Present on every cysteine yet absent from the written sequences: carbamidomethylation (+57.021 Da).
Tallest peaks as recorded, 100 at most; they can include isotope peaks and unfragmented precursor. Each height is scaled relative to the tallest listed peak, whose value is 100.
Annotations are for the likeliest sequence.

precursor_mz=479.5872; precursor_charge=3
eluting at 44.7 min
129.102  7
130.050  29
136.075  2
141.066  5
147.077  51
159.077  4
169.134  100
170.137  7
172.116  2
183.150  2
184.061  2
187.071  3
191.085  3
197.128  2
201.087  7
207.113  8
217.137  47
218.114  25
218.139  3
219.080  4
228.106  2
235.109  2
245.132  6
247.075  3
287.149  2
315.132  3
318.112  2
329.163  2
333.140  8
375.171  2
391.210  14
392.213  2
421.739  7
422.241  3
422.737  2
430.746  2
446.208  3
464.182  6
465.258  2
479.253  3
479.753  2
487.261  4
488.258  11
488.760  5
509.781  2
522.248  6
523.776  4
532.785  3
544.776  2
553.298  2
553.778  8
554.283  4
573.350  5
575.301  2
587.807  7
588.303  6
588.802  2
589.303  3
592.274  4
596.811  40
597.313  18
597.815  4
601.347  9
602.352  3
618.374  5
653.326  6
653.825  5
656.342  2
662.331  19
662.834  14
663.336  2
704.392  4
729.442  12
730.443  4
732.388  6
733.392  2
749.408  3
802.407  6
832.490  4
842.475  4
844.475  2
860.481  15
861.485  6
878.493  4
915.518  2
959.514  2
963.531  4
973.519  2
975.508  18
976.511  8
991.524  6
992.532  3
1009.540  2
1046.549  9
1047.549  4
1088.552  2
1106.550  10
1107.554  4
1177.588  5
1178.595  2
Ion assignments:
147.077,y1
217.137,a2
596.811,y10(2+)
130.050,y1-17
218.114,y2
662.331,y11(2+)
597.313,y10(2+)+i
391.210,int(SFR)
662.834,y11(2+)+i
488.258,int(IKMD)
333.140,y3
207.113,int(SF-28)
201.087,y2-17
587.807,y10-18(2+)
653.326,y11-18(2+)
464.182,y4
522.248,int(MSFR)
732.388,b6
588.303,y10-18(2+)+i
245.132,b2
802.407,y7
653.825,y11-18(2+)+i
159.077,int(DA-28)
704.392,a6
597.815,y10(2+)+2i
219.080,int(MS)
592.274,y5
187.071,int(DA)
218.139,a2+i
315.132,y3-18
191.085,int(MS-28)
247.075,int(MD)
446.208,int(KMDA)
318.112,int(MDA)
553.298,y9(2+)
656.342,int(PIKMDA)
663.336,y11(2+)+2i
375.171,int(KMD)
1088.552,y9-17
235.109,int(SF)
588.802,y10-18(2+)+2i
392.213,int(SFR)+i
733.392,b6+i
544.776,y9-17(2+)
Putative peptide: LMSFRPIKMDAQ (99%)
PTMs: none
Elemental formula: C63H105N17O17S2
Calculated mass: 1435.7316 Da
Explained intensity: 54%
Backbone bonds with an ion: 10 of 11
Organism: Homo sapiens
Cleavage: one end was not made by the enzyme
Order taken from the database: F4-R5

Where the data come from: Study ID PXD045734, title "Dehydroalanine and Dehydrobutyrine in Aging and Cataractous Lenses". The sample comes from Homo sapiens. Conditions of this sample: material: lens fiber cells; extract: urea-insoluble fraction; lens region: cortex. Peptides were produced with trypsin as the protease. Mass spectrometer Q Exactive, fragmentation HCD.